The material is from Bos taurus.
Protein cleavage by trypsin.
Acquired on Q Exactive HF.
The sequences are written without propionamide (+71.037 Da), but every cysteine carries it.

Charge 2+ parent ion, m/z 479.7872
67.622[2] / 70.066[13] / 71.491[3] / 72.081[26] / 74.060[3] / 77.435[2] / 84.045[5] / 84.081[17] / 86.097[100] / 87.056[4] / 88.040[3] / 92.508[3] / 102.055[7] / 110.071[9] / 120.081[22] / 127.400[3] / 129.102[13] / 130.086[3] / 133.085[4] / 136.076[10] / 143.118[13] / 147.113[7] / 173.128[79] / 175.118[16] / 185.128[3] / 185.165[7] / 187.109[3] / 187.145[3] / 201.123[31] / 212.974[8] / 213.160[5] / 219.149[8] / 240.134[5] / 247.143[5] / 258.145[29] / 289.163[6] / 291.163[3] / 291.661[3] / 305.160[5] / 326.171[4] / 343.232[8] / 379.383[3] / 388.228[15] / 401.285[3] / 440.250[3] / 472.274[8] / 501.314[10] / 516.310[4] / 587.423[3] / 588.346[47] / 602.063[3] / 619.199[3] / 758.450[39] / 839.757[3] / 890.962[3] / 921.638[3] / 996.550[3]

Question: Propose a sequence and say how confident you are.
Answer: {"SLGISIVGGR": "near certain"}

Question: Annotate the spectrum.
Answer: imm. L/I 86.097, a2 173.128, y6 588.346, y8 758.450, b2 201.123, b3 258.145, imm. V 72.081, y1 175.118, y4 388.228, y5 501.314, internal IV-CO 185.165, y3 289.163, internal IV 213.160, b3-H2O 240.134, b5-H2O 440.250

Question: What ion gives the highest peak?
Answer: The ion imm. L/I gives the peak at m/z 86.097; it corresponds to the immonium ion of leucine or isoleucine.

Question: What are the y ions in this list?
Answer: y1, y3, y4, y5, y6 and y8.